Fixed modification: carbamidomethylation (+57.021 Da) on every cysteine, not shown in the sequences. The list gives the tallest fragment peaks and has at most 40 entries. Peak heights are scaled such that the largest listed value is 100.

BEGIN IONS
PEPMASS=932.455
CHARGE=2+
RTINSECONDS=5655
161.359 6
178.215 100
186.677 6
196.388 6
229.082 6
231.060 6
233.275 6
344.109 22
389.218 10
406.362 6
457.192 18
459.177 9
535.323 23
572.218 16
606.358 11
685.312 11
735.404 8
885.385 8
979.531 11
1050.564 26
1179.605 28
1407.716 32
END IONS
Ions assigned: 535.323 is y4, 606.358 is y5, 735.404 is y6, 979.531 is y8, 1050.564 is y9, 1179.605 is y10, 1407.716 is y12, 229.082 is b2, 344.109 is b3, 457.192 is b4, 572.218 is b5, 685.312 is b6, 885.385 is b8, 231.060 is internal DD, 389.218 is internal PYK
Proposed peptide: [+42.0106]-ADDIDIEAMLEAPYKK
Conf.: 0.99
Mods: acetylation on the N-terminus; Intensity explained: 63%; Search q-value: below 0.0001; Source protein: RNA-binding protein 39 (RBM39, Q14498); Location: 2-17; Residues whose order the peaks leave open: A1-D2, M9-L10, P13-K16

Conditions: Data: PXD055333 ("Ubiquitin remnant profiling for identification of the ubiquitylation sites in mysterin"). This one is from Homo sapiens. Sample details: strain: HEK293T; material: cells; genotype: mysterin RING finger and ATPase mutant (H4014N/K2426A/K2775A) overexpression; extract: K-ε-GG ubiquitin remnant peptide enrichment. The proteins were cleaved with trypsin. The instrument in this experiment was Orbitrap Fusion Lumos; ions were fragmented by HCD.